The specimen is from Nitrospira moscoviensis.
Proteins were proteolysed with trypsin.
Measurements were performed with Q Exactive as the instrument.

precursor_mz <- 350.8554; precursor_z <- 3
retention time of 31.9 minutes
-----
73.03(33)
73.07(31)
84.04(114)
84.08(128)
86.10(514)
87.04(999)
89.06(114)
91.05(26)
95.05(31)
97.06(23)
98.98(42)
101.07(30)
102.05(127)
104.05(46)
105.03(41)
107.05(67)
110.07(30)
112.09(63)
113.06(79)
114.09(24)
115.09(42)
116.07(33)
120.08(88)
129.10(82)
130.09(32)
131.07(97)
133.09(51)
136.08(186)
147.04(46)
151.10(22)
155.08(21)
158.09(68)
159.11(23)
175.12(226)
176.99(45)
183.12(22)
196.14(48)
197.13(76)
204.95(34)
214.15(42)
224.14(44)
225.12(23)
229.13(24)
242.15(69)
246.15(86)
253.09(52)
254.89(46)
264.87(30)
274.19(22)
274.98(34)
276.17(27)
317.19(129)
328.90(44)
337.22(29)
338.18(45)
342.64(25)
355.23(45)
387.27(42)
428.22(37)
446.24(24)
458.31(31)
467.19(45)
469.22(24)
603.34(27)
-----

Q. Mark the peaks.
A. [(84.04, "immonium E-18"), (86.10, "immonium L/I"), (101.07, "a1"), (102.05, "immonium E"), (112.09, "immonium R-17"), (136.08, "immonium Y"), (158.09, "y1-17"), (175.12, "y1"), (214.15, "a2"), (224.14, "b2-18"), (225.12, "b2-17"), (229.13, "y2-17"), (242.15, "b2"), (246.15, "y2"), (317.19, "y3"), (337.22, "b3-18"), (355.23, "b3"), (428.22, "y4-18"), (446.24, "y4")]

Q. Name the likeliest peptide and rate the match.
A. QLLYSEAAR
Conf.: confident, 99%
Alternatives: nothing close

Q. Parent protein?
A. Chaperonin GroEL (groEL, A0A0K2G9S5), residues 4 to 12.